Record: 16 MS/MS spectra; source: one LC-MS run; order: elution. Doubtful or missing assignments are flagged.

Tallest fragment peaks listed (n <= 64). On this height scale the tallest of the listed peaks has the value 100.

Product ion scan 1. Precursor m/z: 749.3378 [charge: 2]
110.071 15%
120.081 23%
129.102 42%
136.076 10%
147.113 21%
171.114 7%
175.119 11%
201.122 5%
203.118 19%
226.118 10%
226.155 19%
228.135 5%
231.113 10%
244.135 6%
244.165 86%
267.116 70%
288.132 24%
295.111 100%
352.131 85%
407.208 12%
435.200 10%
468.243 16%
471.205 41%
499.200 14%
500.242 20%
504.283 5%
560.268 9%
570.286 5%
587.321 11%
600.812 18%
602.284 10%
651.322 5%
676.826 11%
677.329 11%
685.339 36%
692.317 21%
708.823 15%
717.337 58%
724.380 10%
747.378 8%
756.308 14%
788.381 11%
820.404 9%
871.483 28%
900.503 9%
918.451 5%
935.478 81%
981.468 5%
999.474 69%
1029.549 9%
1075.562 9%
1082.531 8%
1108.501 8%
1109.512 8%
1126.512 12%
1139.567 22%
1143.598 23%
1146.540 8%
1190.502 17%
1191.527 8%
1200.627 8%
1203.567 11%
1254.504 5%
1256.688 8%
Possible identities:
* M[+15.9949]FGFPNHMM[+31.9898]LPK, 50%
* M[+15.9949]FGFPNHM[+31.9898]MLPK, 40%
These differ only in where the modification sits.
Peak annotations, taking the likeliest candidate: 147.113 -> y1, 244.165 -> y2, 651.322 -> y5, 788.381 -> y6, 999.474 -> y8, 500.242 -> y8^2, 1146.540 -> y9, 1203.567 -> y10, 602.284 -> y10^2, 295.111 -> b2, 352.131 -> b3, 499.200 -> b4, 1254.504 -> b10, 129.102 -> y1-18, 226.155 -> y2-18, 231.113 -> b2-64, 288.132 -> b3-64, 435.200 -> b4-64, 267.116 -> a2, 471.205 -> a4, 717.337 -> parent-64^2, 110.071 -> Imm-H, 120.081 -> Imm-F

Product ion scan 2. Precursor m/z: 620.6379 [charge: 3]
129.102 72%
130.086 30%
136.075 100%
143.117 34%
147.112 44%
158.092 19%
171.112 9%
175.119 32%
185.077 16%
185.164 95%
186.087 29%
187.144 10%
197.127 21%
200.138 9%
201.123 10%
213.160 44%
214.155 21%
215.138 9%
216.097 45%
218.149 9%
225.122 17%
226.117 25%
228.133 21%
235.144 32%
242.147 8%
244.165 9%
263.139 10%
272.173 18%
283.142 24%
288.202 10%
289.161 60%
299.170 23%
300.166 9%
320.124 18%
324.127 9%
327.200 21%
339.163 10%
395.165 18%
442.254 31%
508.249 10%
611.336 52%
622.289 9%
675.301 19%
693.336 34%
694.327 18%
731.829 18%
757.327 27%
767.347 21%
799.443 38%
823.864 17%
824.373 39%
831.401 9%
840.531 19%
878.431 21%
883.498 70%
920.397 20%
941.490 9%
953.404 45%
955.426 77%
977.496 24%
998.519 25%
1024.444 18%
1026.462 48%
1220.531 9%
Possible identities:
* VLNAIEGHAP[+15.9949]FQYDNR, 70%
Peak annotations: 175.119 -> y1, 289.161 -> y2, 955.426 -> y7, 1026.462 -> y8, 1220.531 -> y10, 675.301 -> y11^2, 731.829 -> y12^2, 767.347 -> y13^2, 824.373 -> y14^2, 213.160 -> b2, 327.200 -> b3, 158.092 -> y1-17, 185.164 -> a2, 299.170 -> int LNA, 324.127 -> int EGH, 395.165 -> int EGHA, 136.075 -> Imm-Y

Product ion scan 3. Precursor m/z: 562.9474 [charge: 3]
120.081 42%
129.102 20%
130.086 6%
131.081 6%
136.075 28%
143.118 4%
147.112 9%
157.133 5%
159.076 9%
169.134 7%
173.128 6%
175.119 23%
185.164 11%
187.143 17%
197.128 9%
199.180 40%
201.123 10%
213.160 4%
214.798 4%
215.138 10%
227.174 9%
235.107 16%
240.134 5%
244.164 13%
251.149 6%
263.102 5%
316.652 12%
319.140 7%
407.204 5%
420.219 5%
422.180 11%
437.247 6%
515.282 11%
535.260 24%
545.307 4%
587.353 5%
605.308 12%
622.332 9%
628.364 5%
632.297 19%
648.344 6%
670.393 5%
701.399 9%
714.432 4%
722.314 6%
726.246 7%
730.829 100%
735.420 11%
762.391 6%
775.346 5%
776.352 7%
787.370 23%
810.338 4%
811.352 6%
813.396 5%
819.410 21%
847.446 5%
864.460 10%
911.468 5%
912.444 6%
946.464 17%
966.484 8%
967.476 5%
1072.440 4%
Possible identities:
* IISMQQGGDLGQVYR with a sodium ion in place of a proton (+21.982 Da); the site is not settled, 40%
Peak annotations: 175.119 -> y1, 437.247 -> y3, 622.332 -> y5, 735.420 -> y6, 730.829 -> y13^2, 787.370 -> y14^2, 227.174 -> b2, 420.219 -> y3-17, 605.308 -> y5-17, 722.314 -> y13-17^2, 199.180 -> a2, 136.075 -> Imm-Y

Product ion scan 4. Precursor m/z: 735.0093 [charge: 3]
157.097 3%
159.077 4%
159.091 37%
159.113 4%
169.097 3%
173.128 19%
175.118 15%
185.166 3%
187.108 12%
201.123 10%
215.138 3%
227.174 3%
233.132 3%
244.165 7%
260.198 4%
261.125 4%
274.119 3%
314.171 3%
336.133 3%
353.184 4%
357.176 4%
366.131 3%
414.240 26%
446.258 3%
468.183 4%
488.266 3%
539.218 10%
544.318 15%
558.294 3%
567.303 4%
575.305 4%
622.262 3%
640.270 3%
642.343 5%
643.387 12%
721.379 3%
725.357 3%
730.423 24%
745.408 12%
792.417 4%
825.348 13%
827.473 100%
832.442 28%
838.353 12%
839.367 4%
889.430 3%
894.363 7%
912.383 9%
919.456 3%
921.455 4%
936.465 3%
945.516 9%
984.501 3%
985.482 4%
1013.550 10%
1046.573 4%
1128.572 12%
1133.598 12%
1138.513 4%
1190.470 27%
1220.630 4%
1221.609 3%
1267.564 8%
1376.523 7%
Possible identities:
* N[+0.9840]SHQATGQSYDWPSVQQIR, 85%
* NSHQ[+0.9840]ATGQSYDWPSVQQIR, 10%
These differ only in where the modification sits.
Peak annotations, taking the likeliest candidate: 175.118 -> y1, 544.318 -> y4, 643.387 -> y5, 730.423 -> y6, 827.473 -> y7, 414.240 -> y7^2, 1013.550 -> y8, 1128.572 -> y9, 468.183 -> b4, 539.218 -> b5, 640.270 -> b6, 825.348 -> b8, 912.383 -> b9, 1190.470 -> b11, 622.262 -> b6-18, 894.363 -> b9-18, 159.077 -> int TG, 159.113 -> int SV-28, 169.097 -> int SV-18, 187.108 -> int SV, 366.131 -> int SYD, 159.091 -> Imm-W

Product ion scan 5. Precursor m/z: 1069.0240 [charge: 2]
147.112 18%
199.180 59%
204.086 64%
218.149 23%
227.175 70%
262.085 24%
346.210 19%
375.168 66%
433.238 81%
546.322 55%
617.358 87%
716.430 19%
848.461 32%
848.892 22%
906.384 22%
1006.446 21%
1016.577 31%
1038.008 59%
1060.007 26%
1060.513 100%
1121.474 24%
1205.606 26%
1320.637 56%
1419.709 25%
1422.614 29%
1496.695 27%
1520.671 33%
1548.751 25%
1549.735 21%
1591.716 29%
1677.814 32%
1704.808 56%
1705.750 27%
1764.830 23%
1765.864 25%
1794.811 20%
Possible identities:
* LLVDEANNDDNSVVALSQAK, carrying a sodium ion in place of a proton (+21.982 Da) at an undetermined site, 90%
Peak annotations: 147.112 -> y1, 218.149 -> y2, 346.210 -> y3, 433.238 -> y4, 546.322 -> y5, 617.358 -> y6, 716.430 -> y7, 1016.577 -> y10, 1496.695 -> y14, 848.892 -> y16^2, 227.175 -> b2, 1006.446 -> b9, 1121.474 -> b10, 1520.671 -> b14, 1591.716 -> b15, 1704.808 -> b16, 1549.735 -> y15-18, 199.180 -> a2, 1060.007 -> parent-18^2, 1060.513 -> parent-17^2

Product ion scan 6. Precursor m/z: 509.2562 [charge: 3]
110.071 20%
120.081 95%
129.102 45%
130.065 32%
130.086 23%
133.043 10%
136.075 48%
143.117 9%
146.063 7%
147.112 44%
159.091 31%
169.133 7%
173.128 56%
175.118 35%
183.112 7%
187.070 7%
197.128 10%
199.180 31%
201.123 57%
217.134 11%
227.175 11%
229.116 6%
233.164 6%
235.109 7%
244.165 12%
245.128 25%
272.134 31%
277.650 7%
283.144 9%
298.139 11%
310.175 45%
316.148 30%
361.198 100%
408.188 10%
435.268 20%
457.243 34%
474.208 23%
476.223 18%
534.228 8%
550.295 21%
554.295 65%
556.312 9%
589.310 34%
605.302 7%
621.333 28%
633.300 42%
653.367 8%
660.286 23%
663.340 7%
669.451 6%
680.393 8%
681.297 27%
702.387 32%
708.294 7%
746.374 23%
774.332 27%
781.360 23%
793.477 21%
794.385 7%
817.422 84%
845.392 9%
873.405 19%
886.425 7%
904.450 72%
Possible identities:
* RDW[+15.9949]WNVVPFYK, 75%
Peak annotations: 147.112 -> y1, 310.175 -> y2, 457.243 -> y3, 554.295 -> y4, 277.650 -> y4^2, 653.367 -> y5, 272.134 -> b2, 474.208 -> b3, 660.286 -> b4, 774.332 -> b5, 873.405 -> b6, 129.102 -> y1-18, 130.086 -> y1-17, 408.188 -> int PFY, 120.081 -> Imm-F, 136.075 -> Imm-Y, 159.091 -> Imm-W

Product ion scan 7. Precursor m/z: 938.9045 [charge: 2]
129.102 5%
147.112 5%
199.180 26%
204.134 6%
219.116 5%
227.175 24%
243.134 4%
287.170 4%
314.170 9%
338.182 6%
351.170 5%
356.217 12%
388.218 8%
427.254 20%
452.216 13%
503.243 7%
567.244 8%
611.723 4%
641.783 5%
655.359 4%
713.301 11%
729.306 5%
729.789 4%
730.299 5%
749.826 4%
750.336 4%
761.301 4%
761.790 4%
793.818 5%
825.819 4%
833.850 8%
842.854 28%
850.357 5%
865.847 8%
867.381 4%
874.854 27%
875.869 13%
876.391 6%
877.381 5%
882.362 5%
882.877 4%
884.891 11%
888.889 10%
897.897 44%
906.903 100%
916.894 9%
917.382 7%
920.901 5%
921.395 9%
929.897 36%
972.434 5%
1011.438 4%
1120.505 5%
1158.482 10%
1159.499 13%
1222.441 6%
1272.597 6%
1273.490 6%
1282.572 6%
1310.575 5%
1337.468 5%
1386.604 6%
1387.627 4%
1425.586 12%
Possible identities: unknown

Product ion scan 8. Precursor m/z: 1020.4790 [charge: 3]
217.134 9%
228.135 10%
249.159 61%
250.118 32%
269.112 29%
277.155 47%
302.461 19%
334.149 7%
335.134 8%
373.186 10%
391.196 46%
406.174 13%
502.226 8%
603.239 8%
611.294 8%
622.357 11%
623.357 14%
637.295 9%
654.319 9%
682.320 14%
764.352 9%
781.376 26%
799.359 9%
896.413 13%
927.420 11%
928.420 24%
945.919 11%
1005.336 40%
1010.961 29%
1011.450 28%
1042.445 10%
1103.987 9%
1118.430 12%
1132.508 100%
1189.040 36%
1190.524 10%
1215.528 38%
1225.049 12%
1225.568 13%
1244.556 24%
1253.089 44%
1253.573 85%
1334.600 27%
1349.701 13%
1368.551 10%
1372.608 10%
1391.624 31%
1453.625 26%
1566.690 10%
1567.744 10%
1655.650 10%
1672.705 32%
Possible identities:
* YLNYGAIGSVMGHEITHGFDDQGSQFSK picked at isotope +1, 99%
Peak annotations: 781.376 -> y7, 896.413 -> y8, 1011.450 -> y9, 1215.528 -> y11, 1453.625 -> y13, 1566.690 -> y14, 1010.961 -> y18^2, 1103.987 -> y20^2, 1132.508 -> y21^2, 1189.040 -> y22^2, 1253.089 -> y24^2, 1334.600 -> y25^2, 1391.624 -> y26^2, 277.155 -> b2, 391.196 -> b3, 611.294 -> b5, 682.320 -> b6, 764.352 -> y7-17, 1244.556 -> y24-17^2, 373.186 -> b3-18, 249.159 -> a2, 228.135 -> int LN, 335.134 -> int NYG, 406.174 -> int NYGA

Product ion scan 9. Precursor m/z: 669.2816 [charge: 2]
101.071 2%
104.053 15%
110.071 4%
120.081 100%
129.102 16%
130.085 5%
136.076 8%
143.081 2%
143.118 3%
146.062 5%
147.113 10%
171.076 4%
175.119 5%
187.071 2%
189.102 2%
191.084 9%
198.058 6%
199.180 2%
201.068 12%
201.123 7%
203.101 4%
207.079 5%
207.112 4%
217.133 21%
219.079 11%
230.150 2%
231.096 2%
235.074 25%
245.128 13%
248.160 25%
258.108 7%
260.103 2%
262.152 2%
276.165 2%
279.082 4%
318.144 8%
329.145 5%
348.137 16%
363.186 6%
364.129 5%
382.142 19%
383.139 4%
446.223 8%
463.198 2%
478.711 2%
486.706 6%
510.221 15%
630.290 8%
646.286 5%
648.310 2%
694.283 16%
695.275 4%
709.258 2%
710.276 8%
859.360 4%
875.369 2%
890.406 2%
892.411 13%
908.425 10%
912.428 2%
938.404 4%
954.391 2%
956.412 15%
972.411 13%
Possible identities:
* MSFPFW[+31.9898]M[+15.9949]DTK, 85%
Peak annotations: 147.113 -> y1, 248.160 -> y2, 363.186 -> y3, 510.221 -> y4, 972.411 -> y7, 486.706 -> y7^2, 219.079 -> b2, 463.198 -> b4, 129.102 -> y1-18, 130.085 -> y1-17, 230.150 -> y2-18, 446.223 -> y4-64, 710.276 -> y5-18, 954.391 -> y7-18, 201.068 -> b2-18, 348.137 -> b3-18, 191.084 -> a2, 217.133 -> int FP-28, 245.128 -> int FP, 104.053 -> Imm-M, 120.081 -> Imm-F

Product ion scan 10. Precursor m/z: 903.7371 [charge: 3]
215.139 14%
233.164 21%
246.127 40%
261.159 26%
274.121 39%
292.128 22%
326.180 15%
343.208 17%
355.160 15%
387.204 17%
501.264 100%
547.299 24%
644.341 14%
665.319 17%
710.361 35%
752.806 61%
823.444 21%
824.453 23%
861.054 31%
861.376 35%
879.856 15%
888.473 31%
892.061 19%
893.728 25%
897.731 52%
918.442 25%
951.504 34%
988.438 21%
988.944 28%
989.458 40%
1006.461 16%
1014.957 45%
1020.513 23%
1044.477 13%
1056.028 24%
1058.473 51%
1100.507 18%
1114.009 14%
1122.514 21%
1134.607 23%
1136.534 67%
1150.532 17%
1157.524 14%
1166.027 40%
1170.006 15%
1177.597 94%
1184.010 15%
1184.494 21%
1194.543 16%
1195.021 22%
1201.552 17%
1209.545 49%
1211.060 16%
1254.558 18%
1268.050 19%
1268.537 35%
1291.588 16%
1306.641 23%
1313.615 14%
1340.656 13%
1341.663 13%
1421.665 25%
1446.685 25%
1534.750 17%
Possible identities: no confident match

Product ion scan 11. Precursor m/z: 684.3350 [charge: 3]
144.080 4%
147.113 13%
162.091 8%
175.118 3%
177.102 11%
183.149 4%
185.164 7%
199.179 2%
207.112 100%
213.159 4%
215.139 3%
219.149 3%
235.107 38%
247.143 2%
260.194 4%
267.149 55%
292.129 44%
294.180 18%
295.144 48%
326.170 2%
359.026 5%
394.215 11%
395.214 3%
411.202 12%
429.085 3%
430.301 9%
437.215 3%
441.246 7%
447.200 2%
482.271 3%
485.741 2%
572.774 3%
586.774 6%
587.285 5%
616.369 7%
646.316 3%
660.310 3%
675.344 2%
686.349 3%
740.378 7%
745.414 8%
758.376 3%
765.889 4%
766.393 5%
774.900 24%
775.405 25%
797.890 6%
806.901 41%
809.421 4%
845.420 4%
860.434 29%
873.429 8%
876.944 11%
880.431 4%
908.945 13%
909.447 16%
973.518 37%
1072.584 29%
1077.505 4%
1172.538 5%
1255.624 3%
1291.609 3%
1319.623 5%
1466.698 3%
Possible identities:
* SFGFPLDRPM[+15.9949]FPW[+15.9949]FFK, 70%
Peak annotations: 147.113 -> y1, 294.180 -> y2, 441.246 -> y3, 740.378 -> y5, 758.376 -> y11^2, 806.901 -> y12^2, 880.431 -> y13^2, 908.945 -> y14^2, 235.107 -> b2, 292.129 -> b3, 774.900 -> y12-64^2, 797.890 -> y12-18^2, 876.944 -> y14-64^2, 207.112 -> a2, 326.170 -> int PLD, 447.200 -> int FPW[+15.9949], 482.271 -> int PLDR, 775.405 -> y12-64^2 iso1, 909.447 -> y14^2 iso1

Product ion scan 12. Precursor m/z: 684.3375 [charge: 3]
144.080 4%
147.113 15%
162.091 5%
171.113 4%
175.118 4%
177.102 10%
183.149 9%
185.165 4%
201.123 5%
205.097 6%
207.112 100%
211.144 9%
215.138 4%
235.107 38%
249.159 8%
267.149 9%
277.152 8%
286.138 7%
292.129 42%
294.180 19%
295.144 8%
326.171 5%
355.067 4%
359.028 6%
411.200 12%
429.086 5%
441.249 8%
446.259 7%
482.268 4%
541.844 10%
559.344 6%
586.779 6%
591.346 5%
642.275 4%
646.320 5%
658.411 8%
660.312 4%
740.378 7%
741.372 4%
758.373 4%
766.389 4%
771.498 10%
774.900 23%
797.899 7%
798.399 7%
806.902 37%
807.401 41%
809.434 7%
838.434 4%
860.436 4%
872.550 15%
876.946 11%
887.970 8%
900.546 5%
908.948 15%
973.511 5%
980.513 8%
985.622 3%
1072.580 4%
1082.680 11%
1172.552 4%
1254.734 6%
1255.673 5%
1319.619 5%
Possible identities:
* SFGFPLDRPM[+15.9949]FPW[+15.9949]FFK, 70%
Peak annotations: 147.113 -> y1, 294.180 -> y2, 441.249 -> y3, 740.378 -> y5, 758.373 -> y11^2, 806.902 -> y12^2, 908.948 -> y14^2, 235.107 -> b2, 292.129 -> b3, 277.152 -> y2-17, 774.900 -> y12-64^2, 797.899 -> y12-18^2, 876.946 -> y14-64^2, 207.112 -> a2, 177.102 -> int FG-28, 183.149 -> int PL-28, 205.097 -> int FG, 211.144 -> int PL, 267.149 -> int FF-28, 295.144 -> int FF, 326.171 -> int PLD, 482.268 -> int PLDR, 798.399 -> y12-18^2 iso1, 807.401 -> y12^2 iso1

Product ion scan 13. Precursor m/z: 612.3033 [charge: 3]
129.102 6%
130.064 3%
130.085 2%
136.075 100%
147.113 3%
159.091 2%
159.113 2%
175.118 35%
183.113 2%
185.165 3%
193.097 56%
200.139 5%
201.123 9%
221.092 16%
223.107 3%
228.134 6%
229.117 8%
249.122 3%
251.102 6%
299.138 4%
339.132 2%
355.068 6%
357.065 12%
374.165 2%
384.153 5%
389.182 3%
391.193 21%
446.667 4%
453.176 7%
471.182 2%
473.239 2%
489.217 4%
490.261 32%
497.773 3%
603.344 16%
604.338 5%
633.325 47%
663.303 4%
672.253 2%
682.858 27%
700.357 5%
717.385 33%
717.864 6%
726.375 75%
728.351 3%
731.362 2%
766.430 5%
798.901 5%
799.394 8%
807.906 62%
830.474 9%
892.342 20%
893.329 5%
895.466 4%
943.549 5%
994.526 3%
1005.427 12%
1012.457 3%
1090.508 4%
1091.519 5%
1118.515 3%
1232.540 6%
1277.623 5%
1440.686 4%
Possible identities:
* GYYSVGQDIINLVTDR with a sodium ion in place of a proton (+21.982 Da); the site is not settled, 90%
Peak annotations: 175.118 -> y1, 391.193 -> y3, 490.261 -> y4, 603.344 -> y5, 717.385 -> y6, 830.474 -> y7, 943.549 -> y8, 633.325 -> y11^2, 682.858 -> y12^2, 726.375 -> y13^2, 807.906 -> y14^2, 221.092 -> b2, 384.153 -> b3, 471.182 -> b4, 892.342 -> b8, 1005.427 -> b9, 1118.515 -> b10, 374.165 -> y3-17, 473.239 -> y4-17, 700.357 -> y6-17, 717.864 -> y13-17^2, 798.901 -> y14-18^2, 799.394 -> y14-17^2, 453.176 -> b4-18, 193.097 -> a2, 1090.508 -> a10, 183.113 -> int VT-18, 200.139 -> int IN-28, 201.123 -> int VT, 223.107 -> int YS-28, 228.134 -> int IN, 251.102 -> int YS, 136.075 -> Imm-Y

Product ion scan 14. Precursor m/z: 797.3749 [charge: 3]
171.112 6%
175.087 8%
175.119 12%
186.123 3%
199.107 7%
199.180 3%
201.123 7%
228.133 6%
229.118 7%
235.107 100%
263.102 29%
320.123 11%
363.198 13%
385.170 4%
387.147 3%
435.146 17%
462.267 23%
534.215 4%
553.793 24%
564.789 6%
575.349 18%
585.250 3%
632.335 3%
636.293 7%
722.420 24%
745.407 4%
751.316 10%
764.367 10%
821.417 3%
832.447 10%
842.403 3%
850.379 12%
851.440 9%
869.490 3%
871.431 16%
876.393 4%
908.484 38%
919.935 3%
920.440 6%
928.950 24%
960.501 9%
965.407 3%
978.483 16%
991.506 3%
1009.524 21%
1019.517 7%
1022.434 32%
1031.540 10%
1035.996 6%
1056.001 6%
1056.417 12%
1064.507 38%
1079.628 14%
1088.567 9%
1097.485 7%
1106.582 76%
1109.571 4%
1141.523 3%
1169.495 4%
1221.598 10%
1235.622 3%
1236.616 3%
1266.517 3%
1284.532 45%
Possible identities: unidentified

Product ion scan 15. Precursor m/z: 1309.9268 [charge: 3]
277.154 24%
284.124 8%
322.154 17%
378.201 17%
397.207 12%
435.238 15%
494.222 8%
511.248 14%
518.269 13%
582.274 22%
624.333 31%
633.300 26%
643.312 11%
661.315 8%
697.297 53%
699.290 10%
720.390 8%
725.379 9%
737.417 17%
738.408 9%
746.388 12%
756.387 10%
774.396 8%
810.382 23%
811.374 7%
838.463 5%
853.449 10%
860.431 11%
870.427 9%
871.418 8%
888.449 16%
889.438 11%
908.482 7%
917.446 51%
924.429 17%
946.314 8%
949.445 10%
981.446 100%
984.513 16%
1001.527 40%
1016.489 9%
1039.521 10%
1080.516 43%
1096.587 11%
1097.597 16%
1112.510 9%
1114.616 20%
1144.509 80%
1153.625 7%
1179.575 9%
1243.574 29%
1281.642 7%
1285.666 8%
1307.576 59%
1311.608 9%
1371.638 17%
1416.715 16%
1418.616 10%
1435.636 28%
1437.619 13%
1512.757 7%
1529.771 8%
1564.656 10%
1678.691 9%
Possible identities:
* IYTPEGLNILGNMIEGNADSM[+15.9949]NEQYYGNIDMLM[+31.9898]R, 45%
* IYTPEGLNILGNMIEGNADSM[+15.9949]NEQYYGNIDM[+31.9898]LMR, 40%
These differ only in where the modification sits.
Peak annotations, taking the likeliest candidate: 582.274 -> y4, 697.297 -> y5, 810.382 -> y6, 924.429 -> y7, 981.446 -> y8, 1144.509 -> y9, 1307.576 -> y10, 1435.636 -> y11, 1564.656 -> y12, 1678.691 -> y13, 277.154 -> b2, 378.201 -> b3, 661.315 -> b6, 774.396 -> b7, 888.449 -> b8, 1001.527 -> b9, 1114.616 -> b10, 1285.666 -> b12, 1416.715 -> b13, 1418.616 -> y11-17, 643.312 -> b6-18, 756.387 -> b7-18, 870.427 -> b8-18, 871.418 -> b8-17, 984.513 -> b9-17, 1096.587 -> b10-18, 1097.597 -> b10-17, 1153.625 -> b11-18, 1512.757 -> b14-17, 284.124 -> int PEG, 397.207 -> int PEGL, 511.248 -> int PEGLN, 624.333 -> int PEGLNI

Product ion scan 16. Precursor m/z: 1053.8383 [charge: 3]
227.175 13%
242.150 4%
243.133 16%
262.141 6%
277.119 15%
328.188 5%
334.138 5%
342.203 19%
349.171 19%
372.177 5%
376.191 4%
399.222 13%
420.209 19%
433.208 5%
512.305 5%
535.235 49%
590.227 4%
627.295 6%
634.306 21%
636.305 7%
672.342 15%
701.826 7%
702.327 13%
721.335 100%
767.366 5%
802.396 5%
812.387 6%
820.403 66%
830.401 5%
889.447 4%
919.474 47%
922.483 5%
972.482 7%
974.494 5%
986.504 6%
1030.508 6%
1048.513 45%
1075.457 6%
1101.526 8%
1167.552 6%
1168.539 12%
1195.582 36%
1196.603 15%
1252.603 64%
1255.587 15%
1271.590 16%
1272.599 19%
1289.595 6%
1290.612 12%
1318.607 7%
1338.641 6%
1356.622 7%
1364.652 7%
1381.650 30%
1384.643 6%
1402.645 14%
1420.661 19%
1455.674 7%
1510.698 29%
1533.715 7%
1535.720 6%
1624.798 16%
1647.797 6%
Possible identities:
* ILDVAC[+57.0215]GTGVDSTMLLEEGFEVVSVDASDK picked at isotope +3, 99%
Peak annotations: 262.141 -> y2, 349.171 -> y3, 420.209 -> y4, 535.235 -> y5, 634.306 -> y6, 721.335 -> y7, 820.403 -> y8, 919.474 -> y9, 1048.513 -> y10, 1195.582 -> y11, 1252.603 -> y12, 1381.650 -> y13, 1510.698 -> y14, 812.387 -> y15^2, 227.175 -> b2, 342.203 -> b3, 512.305 -> b5, 672.342 -> b6, 830.401 -> b8, 986.504 -> b10, 1101.526 -> b11, 1289.595 -> b13, 1420.661 -> b14, 1533.715 -> b15, 802.396 -> y8-18, 1030.508 -> y10-18, 1271.590 -> b13-18, 1402.645 -> b14-18, 243.133 -> int LE, 277.119 -> int FE, 328.188 -> int LDV, 334.138 -> int EGF, 372.177 -> int LEE, 399.222 -> int LDVA, 433.208 -> int STML, 1272.599 -> b13-18 iso1

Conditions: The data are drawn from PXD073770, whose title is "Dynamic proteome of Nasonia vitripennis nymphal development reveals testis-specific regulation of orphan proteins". The sample originates from Nasonia vitripennis. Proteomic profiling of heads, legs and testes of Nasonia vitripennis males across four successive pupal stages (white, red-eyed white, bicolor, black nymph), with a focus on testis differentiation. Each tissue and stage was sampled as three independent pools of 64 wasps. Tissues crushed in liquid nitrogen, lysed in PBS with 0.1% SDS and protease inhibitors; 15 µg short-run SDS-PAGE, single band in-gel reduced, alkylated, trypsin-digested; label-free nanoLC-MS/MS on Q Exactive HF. Proteolysis was carried out with trypsin. The instrument in this experiment was Q Exactive HF.